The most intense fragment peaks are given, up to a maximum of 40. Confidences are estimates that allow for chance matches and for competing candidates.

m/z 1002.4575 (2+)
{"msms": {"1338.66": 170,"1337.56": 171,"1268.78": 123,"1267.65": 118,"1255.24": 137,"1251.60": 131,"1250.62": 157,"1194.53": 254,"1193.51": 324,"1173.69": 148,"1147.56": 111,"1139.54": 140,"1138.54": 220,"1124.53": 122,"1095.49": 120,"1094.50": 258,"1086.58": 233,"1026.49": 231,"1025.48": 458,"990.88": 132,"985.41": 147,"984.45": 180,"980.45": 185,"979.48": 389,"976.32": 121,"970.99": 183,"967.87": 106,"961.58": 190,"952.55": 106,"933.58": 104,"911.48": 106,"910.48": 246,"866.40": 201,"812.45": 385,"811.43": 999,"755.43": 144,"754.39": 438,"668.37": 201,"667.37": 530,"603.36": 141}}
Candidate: SPFEEFEIDVGSPFM[+15.9949]TR (probable, 90%)
Elemental formula: C90H130N20O30S; Monoisotopic mass: 2002.8982 Da; Intensity explained: 74%; Precursor neutral mass: 2002.900 Da; Order taken from the database: S1-F6, P13-R17
Matched peaks: 667.37 (y(5)), 668.37 (y(5) iso1), 754.39 (y(6)), 755.43 (y(6) iso1), 811.43 (y(7)), 812.45 (y(7) iso1), 866.40 (b(7)), 910.48 (y(8)), 911.48 (y(8) iso1), 979.48 (b(8)), 980.45 (b(8) iso1), 1025.48 (y(9)), 1026.49 (y(9) iso1), 1094.50 (b(9)), 1095.49 (b(9) iso1), 1138.54 (y(10)), 1139.54 (y(10) iso1), 1193.51 (b(10)), 1194.53 (b(10) iso1), 1250.62 (b(11)), 1251.60 (b(11) iso1), 1267.65 (y(11)), 1337.56 (b(12)), 1338.66 (b(12) iso1)

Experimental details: Species sampled: Magallana gigas. Conditions of this sample: material: gill mitochondria; extract: phosphoprotein-enriched mitochondrial proteins. The sample was digested using trypsin. Fragment masses are of low resolution, good to about 0.5 m/z.